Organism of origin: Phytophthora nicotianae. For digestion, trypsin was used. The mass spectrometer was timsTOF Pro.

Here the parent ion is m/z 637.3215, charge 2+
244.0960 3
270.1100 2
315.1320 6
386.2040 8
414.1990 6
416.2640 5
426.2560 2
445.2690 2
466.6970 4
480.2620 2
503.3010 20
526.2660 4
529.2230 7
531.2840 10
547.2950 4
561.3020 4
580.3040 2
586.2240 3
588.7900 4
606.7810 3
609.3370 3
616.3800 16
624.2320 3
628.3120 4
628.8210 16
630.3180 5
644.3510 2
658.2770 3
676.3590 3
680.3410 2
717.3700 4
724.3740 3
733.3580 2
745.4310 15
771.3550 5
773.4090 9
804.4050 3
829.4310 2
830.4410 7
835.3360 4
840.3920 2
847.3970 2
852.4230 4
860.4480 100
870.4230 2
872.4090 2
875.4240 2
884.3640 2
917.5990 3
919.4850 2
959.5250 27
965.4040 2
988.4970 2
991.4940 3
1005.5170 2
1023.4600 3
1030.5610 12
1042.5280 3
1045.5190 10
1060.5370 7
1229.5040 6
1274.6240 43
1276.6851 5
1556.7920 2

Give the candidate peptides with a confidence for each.
GGEAVDELSGAIR [0.99]

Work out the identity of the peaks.
mz,ion
416.26,y4
503.30,y5
616.38,y6
745.43,y7
860.45,y8
959.53,y9
480.26,y9(2+)
1030.56,y10
580.30,y11(2+)
244.10,b3
315.13,b4
414.20,b5
529.22,b6
658.28,b7
771.36,b8
840.39,b9-H2O
386.20,a5
628.31,precursor-H2O(2+)
628.82,precursor-NH3(2+)

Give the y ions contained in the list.
y4, y5, y6, y7, y8, y9, y10 and y11.

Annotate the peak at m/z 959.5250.
That peak, m/z 959.5250, is y9: the last 9 residues (VDELSGAIR), charge 1+.

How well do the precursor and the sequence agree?
The theoretical m/z is 637.3228, which gives an error of -2.0 ppm.